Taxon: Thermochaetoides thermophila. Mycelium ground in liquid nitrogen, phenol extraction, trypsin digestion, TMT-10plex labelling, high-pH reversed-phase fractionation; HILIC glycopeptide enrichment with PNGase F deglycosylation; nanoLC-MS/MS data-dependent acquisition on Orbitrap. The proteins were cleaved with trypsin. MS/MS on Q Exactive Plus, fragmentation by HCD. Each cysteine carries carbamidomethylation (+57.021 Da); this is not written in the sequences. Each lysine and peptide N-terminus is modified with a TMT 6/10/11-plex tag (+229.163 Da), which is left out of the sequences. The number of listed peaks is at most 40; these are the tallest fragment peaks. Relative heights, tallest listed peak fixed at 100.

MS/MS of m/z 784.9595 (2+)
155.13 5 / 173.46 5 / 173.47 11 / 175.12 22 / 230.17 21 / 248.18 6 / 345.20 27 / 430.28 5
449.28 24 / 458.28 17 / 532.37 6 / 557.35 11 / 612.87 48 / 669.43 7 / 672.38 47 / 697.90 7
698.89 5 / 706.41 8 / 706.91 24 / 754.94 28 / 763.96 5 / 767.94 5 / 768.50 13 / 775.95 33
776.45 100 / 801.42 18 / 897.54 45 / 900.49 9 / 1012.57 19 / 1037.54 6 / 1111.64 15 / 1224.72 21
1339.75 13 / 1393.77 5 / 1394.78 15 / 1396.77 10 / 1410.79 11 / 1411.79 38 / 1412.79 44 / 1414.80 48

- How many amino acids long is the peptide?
  9 amino acid residues.

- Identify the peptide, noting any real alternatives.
  DLVDEVHKR
Estimated confidence: 99%

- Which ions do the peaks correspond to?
  776.45 (precursor-NH3++), 612.87 (y8++), 672.38 (b4+), 897.54 (y5+), 775.95 (precursor-H2O++), 345.20 (b1+), 449.28 (y5++), 175.12 (y1+), 1224.72 (y8+), 230.17 (intact tag), 1012.57 (y6+), 801.42 (b5+), 458.28 (b2+), 1111.64 (y7+), 768.50 (y4+), 557.35 (b3+), 900.49 (b6+), 697.90 (b8++), 669.43 (y3+), 1037.54 (b7+), 532.37 (y2+), 430.28 (a2+)

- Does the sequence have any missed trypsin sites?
  1, on the C-terminal side of K8.